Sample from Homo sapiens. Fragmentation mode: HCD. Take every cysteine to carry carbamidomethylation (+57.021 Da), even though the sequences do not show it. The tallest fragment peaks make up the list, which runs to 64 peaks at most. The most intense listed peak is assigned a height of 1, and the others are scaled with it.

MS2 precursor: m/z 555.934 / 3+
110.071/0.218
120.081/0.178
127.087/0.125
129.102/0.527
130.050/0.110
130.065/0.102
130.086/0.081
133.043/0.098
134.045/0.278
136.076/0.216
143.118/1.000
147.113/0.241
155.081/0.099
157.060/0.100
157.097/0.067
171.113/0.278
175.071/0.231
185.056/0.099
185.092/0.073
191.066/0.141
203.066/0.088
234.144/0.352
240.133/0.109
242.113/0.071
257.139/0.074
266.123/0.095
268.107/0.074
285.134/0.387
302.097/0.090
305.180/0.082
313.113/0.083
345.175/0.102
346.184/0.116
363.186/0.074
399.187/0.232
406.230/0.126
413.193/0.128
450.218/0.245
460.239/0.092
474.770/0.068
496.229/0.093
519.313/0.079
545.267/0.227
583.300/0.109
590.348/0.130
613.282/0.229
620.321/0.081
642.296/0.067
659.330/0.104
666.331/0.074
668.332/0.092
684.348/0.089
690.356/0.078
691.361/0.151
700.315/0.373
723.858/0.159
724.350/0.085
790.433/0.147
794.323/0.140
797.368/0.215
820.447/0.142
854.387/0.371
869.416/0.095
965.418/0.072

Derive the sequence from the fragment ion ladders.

The precursor m/z of 555.934 at charge 3+ translates to a neutral mass of 1664.780 Da.

Start at 19.018 (water plus a proton) and follow the y series from the C-terminus:
y1 147.113: +128.095 = K
y2 234.144: +87.031 = S
y3 363.186: +129.042 = E
y4 450.218: +87.032 = S
y5 613.282: +163.064 = Y
y6 700.315: +87.033 = S
y7 797.368: +97.053 = P
y8 854.387: +57.019 = G
From the final y ion to the full peptide (MH+): 811.40 = an unassigned stretch

b ladder, read from the N-terminal end, beginning with a proton (1.007):
b2 171.113: +170.106 = a gap that may be A + V, or G + L/I (this step gives no order)
b 583.300: +412.187 = an unassigned stretch
b 684.348: +101.048 = T

From b 684.348, y 854.387 and the neutral mass: 128.06 = Q

These singly charged ions give only part of the sequence: <gap 170.106><gap 412.187>TQGPSYSESK.

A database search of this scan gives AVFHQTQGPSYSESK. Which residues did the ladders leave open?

The gap of 170.106 is AV, calculated 170.106.
The gap of 412.187 is FHQ, calculated 412.186.
The peptide's calculated mass is 1664.779 Da.

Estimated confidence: 99%
Matched peaks: 110.071 -> imm(H), 120.081 -> imm(F), 127.087 -> internal-GP-CO, 129.102 -> y1-H2O, 130.086 -> y1-NH3, 136.076 -> imm(Y), 143.118 -> a2, 147.113 -> y1, 155.081 -> internal-GP, 157.097 -> internal-PS-CO, 171.113 -> b2, 185.092 -> internal-PS, 234.144 -> y2, 242.113 -> internal-GPS, 257.139 -> internal-FH-CO, 266.123 -> internal-HQ, 285.134 -> internal-FH, 345.175 -> y3-H2O, 363.186 -> y3, 399.187 -> y7^2, 413.193 -> internal-FHQ, 450.218 -> y4, 583.300 -> b5, 613.282 -> y5, 666.331 -> b6-H2O, 684.348 -> b6, 700.315 -> y6, 797.368 -> y7, 854.387 -> y8, 965.418 -> y9-NH3